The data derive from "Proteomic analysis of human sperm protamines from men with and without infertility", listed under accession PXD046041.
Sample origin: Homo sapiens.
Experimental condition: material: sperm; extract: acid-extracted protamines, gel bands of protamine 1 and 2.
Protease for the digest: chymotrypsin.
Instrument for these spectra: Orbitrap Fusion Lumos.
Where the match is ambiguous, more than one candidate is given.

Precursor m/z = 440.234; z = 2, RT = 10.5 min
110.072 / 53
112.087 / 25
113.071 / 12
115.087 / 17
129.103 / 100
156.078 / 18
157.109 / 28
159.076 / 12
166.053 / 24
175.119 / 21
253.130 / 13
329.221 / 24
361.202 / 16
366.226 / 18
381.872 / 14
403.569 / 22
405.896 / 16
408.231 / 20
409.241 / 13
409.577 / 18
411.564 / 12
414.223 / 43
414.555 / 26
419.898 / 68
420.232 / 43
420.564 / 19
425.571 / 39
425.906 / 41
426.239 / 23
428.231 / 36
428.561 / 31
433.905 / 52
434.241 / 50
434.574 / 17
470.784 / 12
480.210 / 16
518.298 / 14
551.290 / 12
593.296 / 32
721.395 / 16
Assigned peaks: 166.053 y1 +M(+15.99), 480.210 y4 +KDA, 593.296 y5 +I, 721.395 y6 +K, 361.202 y6^2+, 159.076 b2 +GT
Likeliest peptide: GTKIKDAM(+15.99) [65%]; or none of these [35%]
Measured neutral mass: 878.453 Da